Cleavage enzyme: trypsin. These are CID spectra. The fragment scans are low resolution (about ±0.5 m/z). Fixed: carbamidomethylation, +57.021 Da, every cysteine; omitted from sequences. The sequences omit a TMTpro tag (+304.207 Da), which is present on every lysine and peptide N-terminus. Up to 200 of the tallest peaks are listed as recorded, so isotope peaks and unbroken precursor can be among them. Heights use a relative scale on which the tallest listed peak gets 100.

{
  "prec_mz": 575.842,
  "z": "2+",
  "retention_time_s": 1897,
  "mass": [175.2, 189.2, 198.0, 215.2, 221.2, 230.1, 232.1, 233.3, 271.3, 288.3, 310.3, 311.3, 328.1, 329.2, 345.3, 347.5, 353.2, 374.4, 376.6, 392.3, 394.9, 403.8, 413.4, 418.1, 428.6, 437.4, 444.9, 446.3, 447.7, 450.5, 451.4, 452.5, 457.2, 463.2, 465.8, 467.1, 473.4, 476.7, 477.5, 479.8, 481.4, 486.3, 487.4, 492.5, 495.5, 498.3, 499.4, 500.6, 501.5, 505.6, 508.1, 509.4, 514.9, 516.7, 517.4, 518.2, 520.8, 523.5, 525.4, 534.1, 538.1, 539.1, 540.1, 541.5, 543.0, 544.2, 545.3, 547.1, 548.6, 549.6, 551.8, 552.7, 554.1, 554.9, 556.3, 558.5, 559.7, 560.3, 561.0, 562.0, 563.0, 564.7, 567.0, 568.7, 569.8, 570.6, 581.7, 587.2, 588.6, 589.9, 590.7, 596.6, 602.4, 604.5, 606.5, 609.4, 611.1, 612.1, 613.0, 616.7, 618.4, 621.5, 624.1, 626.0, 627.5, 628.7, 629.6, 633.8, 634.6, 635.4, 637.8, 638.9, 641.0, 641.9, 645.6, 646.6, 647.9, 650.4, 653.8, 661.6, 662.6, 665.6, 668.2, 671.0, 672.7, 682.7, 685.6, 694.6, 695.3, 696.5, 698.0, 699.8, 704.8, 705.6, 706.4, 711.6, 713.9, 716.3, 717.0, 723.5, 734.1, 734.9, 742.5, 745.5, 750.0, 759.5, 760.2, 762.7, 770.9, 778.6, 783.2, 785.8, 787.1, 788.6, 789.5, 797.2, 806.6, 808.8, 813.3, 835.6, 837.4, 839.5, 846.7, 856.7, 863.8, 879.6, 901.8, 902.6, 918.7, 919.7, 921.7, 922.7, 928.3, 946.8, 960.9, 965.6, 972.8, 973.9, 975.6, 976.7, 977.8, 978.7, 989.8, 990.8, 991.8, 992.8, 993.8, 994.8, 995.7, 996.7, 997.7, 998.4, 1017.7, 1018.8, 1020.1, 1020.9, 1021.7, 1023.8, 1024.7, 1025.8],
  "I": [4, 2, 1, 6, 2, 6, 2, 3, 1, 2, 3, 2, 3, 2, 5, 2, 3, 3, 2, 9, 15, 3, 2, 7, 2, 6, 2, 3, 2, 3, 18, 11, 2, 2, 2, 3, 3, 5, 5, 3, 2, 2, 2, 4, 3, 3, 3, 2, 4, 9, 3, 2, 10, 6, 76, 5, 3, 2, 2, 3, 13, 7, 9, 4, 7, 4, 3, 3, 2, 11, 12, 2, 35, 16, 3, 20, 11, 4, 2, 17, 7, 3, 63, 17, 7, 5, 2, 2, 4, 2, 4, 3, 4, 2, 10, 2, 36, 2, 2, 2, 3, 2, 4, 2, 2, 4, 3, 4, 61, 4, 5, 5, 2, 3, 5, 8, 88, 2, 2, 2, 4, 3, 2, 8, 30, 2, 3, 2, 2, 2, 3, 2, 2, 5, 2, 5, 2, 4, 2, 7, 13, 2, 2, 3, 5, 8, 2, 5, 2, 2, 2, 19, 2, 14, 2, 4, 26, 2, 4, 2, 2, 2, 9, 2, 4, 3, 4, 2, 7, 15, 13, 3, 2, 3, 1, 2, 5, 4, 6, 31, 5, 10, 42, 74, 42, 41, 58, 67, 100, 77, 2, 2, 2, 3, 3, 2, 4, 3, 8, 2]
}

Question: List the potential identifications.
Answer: SLEATLGR, almost certain, 99%

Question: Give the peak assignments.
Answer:
175.2,y1
517.4,y5
646.6,y6
759.5,y7
392.3,b1
505.6,b2
634.6,b3
705.6,b4
806.6,b5
919.7,b6
976.7,b7
788.6,b5-18
477.5,a2
606.5,a3
567.0,precursor-18(2+)
635.4,b3+i
706.4,b4+i
789.5,b5-18+i
977.8,b7+i